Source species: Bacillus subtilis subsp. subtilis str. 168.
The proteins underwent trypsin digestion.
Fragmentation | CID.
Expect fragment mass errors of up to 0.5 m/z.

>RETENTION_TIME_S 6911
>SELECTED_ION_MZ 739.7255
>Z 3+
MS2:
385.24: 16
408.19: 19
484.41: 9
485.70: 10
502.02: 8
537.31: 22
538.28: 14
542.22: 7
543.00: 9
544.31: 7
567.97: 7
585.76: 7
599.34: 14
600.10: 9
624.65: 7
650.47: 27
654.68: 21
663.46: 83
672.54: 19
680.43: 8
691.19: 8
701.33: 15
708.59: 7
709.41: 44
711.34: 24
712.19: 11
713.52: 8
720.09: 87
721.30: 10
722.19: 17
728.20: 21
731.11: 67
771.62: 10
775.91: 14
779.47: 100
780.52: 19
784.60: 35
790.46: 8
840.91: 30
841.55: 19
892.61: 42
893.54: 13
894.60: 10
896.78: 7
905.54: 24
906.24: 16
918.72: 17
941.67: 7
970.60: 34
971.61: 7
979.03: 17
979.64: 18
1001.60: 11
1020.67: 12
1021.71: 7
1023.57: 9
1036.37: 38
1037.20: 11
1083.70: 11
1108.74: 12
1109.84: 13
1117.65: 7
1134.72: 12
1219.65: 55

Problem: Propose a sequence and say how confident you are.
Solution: ILRPTMEELNQIELEFNK, 99%

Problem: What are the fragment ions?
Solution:
mz,ion
779.47,y6
720.09,b12^2+
663.46,b11^2+
892.61,y7
1036.37,b17^2+
784.60,b13^2+
970.60,b8
840.91,b14^2+
650.47,y5
905.54,b15^2+
537.31,y4
841.55,b7
408.19,y3
780.52,y6 M+1
979.03,b16^2+
599.34,b10^2+
893.54,y7 M+1
1020.67,y8
1134.72,y9
1083.70,b9
896.78,b15-18^2+
1021.71,y8 M+1
567.97,y9^2+
624.65,y10^2+
1117.65,y9-17
971.61,b8 M+1